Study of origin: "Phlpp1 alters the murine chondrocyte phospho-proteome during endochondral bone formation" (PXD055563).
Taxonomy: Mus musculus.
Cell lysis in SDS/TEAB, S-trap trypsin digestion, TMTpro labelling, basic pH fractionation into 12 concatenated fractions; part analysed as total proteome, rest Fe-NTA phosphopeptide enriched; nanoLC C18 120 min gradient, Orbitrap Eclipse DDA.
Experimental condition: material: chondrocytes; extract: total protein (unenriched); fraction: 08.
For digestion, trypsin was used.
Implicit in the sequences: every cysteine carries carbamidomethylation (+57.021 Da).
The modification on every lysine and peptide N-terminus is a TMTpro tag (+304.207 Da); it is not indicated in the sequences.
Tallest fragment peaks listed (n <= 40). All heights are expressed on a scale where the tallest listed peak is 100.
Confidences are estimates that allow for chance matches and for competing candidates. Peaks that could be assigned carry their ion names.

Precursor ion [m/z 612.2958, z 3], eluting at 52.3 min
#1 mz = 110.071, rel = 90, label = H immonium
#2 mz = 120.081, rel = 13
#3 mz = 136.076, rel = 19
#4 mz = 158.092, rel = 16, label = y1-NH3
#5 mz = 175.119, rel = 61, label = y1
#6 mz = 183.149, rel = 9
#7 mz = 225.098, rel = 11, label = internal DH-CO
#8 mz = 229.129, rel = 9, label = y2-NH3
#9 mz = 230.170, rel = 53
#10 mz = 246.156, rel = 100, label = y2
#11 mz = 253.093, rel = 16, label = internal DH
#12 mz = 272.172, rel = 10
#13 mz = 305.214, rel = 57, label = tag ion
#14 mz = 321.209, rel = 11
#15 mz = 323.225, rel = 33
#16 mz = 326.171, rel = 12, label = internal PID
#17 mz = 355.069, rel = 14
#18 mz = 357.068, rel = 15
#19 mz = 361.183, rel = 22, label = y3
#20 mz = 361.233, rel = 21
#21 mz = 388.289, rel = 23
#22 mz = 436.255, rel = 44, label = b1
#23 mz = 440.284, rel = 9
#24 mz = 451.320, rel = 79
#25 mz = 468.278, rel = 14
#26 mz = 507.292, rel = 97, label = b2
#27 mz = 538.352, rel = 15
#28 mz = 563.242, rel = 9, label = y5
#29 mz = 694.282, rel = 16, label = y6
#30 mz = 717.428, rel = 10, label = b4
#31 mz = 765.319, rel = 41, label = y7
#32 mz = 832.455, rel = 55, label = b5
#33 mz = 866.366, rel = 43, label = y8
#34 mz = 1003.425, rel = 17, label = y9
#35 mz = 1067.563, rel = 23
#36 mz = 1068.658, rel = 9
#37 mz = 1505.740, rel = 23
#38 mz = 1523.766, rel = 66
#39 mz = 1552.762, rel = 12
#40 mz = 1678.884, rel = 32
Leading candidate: MAPIDHTAMSDDAR
P(correct): 99%
Modified residues: only the fixed ones
Molecular formula: C69[13C]7H124N20[15N]2O26S2
Theoretical neutral mass: 1833.8674 Da
Precursor error: -1.0 ppm
Backbone bonds with an ion: 11 of 13
Observed mass: 1833.866 Da
Specificity: one end was not made by the enzyme